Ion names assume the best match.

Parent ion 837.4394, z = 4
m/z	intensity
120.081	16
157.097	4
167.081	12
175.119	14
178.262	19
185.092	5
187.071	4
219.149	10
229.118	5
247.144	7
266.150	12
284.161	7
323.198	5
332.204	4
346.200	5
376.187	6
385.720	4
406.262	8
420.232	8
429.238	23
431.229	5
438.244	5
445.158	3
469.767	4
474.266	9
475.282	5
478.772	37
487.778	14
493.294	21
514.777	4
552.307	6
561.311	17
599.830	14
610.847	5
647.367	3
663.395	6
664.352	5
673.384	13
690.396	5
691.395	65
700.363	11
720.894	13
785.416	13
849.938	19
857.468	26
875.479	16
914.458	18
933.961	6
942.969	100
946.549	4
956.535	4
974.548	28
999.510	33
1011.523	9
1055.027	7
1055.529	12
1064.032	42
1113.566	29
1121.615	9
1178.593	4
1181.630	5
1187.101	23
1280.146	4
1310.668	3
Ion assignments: 942.969 is y17++, 691.395 is b4+, 1064.032 is y19++, 999.510 is y18++, 1113.566 is y20++, 974.548 is b7+, 857.468 is b6-H2O+, 1187.101 is y21++, 493.294 is b2+, 849.938 is y15++, 914.458 is y16++, 120.081 is immonium F, 875.479 is b6+, 599.830 is y11++, 175.119 is y1+, 720.894 is y13++, 785.416 is y14++, 673.384 is b4-H2O+, 266.150 is internal-PSV-H2O, 1055.529 is y19-H2O++ M+1, 167.081 is internal-SP-H2O, 700.363 is y6+, 219.149 is internal-VF-CO, 1011.523 is y9-NH3+, 1121.615 is b8+, 474.266 is y4+, 406.262 is b1+, 247.144 is internal-VF, 284.161 is internal-PSV, 1055.027 is y19-H2O++, 663.395 is a4+, 376.187 is internal-FVE, 933.961 is y17-H2O++, 431.229 is internal-PSVF, 185.092 is internal-SP, 664.352 is y12++, 475.282 is b2-H2O+, 229.118 is internal-VE, 1181.630 is y11-NH3+, 946.549 is a7+, 956.535 is b7-H2O+, 1280.146 is y23++, 514.777 is y9++, 187.071 is internal-GE, 157.097 is internal-SP-CO, 1178.593 is y21-NH3++, 445.158 is internal-GEEE, 1310.668 is y12-NH3+
First choice: [TMTpro]-TSPTPSVFVELGEEELEAVTARPEAVER
Certainty: almost certain, 99%
Modifications: a TMTpro tag on the N-terminus
Formula: C140[13C]7H237N35[15N]2O51
Error: +0.6 ppm
Bond coverage: 20 of 27
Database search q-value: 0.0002
From protein: Bcl-2-like protein 13 (Bcl2l13, P59017)
Residues: 342-369
Neutral mass: 3345.728 Da
Order not fixed by the main ion series: P3-T4, A18-V19, T20-R22, P23-E24, A25-E27

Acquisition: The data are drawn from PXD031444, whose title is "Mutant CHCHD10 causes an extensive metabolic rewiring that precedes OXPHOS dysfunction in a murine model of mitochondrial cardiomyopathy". Sampled organism(s): Mus musculus. Conditions of this sample: material: heart. The proteins were cleaved with trypsin. Instrument: Orbitrap Fusion Lumos; fragmentation: HCD.